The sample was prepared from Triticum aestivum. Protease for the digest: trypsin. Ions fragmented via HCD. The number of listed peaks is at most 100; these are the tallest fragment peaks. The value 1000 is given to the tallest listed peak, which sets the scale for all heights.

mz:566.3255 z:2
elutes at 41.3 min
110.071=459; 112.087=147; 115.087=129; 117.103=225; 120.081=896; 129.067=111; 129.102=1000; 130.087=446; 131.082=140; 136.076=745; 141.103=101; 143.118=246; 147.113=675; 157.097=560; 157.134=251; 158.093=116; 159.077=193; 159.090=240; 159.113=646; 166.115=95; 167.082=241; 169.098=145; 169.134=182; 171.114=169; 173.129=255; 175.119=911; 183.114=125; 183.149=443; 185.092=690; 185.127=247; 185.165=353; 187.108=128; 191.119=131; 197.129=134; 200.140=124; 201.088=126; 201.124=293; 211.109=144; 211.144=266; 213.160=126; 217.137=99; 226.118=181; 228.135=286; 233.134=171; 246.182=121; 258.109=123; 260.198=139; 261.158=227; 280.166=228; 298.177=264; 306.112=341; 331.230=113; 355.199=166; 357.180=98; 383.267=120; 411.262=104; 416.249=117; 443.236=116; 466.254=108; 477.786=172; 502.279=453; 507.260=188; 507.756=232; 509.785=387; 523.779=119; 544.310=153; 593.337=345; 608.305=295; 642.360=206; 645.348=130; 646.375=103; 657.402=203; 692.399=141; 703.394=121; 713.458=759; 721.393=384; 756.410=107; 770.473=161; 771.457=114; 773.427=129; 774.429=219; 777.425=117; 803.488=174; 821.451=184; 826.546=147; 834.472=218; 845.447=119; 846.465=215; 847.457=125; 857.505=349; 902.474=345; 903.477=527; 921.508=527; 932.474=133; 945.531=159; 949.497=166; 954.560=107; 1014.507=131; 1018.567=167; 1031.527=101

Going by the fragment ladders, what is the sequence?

Precursor record: m/z 566.3255 | charge 2+ | neutral mass 1130.636 Da.

Reading from the C-terminal end, the y series starts at water plus a proton (19.018):
y1 147.113: +128.095 = K
y2 261.158: +114.045 = N
y(n) 608.305: +347.147 = unidentified residues
y(n) 721.393: +113.088 = L/I
y(n) 834.472: +113.079 = L/I
y(n) 921.508: +87.036 = S
y(n) 1018.567: +97.059 = P
Delta (MH+ - last y): 113.08 = L/I

b-ion series, N-terminus onward, starting at 1.007 (a proton):
b2 211.144: +210.137 = a gap that may be L/I + P (this step gives no order)
b3 298.177: +87.033 = S
b4 411.262: +113.085 = L/I

Result: LPSLL[gap 347.147]NK, incomplete where a mass is shown. I and L are not distinguished.

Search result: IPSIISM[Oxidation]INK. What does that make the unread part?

SM[Oxidation]I accounts for the 347.147 gap (calc. 347.151).
The peptide's calculated mass is 1130.637 Da.

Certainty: 99%
Assignments: 147.113 -> y1; 261.158 -> y2; 608.305 -> y5; 721.393 -> y6; 834.472 -> y7; 921.508 -> y8; 1018.567 -> y9; 509.785 -> y9^2+; 211.144 -> b2; 298.177 -> b3; 411.262 -> b4; 129.102 -> y1-H2O; 130.087 -> y1-NH3; 544.310 -> y5-CH4SO; 857.505 -> y8-CH4SO; 954.560 -> y9-CH4SO; 477.786 -> y9-CH4SO^2+; 280.166 -> b3-H2O; 183.149 -> a2; 383.267 -> a4